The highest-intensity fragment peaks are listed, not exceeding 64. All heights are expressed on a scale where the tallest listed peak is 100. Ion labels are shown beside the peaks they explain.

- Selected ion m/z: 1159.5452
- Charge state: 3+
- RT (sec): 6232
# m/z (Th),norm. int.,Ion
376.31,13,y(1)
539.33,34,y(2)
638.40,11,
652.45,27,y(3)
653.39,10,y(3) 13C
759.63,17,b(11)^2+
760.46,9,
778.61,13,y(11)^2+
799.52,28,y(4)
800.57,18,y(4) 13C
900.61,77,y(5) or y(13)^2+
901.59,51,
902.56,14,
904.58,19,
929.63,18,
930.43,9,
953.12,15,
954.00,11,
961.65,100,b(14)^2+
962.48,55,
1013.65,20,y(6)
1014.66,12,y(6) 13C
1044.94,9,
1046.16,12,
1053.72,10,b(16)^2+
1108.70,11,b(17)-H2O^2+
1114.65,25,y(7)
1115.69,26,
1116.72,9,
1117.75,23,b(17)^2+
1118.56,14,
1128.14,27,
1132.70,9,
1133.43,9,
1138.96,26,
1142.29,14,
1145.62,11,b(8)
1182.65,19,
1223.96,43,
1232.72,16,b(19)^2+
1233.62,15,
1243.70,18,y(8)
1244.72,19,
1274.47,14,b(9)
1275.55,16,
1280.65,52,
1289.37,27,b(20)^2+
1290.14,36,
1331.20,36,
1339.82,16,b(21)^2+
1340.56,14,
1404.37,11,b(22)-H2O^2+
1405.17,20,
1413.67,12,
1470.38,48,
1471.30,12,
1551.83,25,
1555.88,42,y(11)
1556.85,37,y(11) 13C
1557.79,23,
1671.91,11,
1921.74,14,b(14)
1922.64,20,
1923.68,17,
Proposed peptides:
- (tmt)-LGHM(ox)AC(cam)MVENEC(cam)EDPSQETITFLYK(tmt) | 0.70
- (tmt)-LGHMAC(cam)M(ox)VENEC(cam)EDPSQETITFLYK(tmt) | 0.30
Source protein: DNA mismatch repair protein Msh6 (MSH6, P52701); Organism: Homo sapiens; Measured neutral mass: 3475.614 Da

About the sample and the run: The sample was prepared from Homo sapiens. Experimental condition: fraction: 5. The protein sample was treated with trypsin for digestion. Acquisition: CID on Orbitrap Fusion Lumos. The fragment scans are low resolution (about ±0.5 m/z).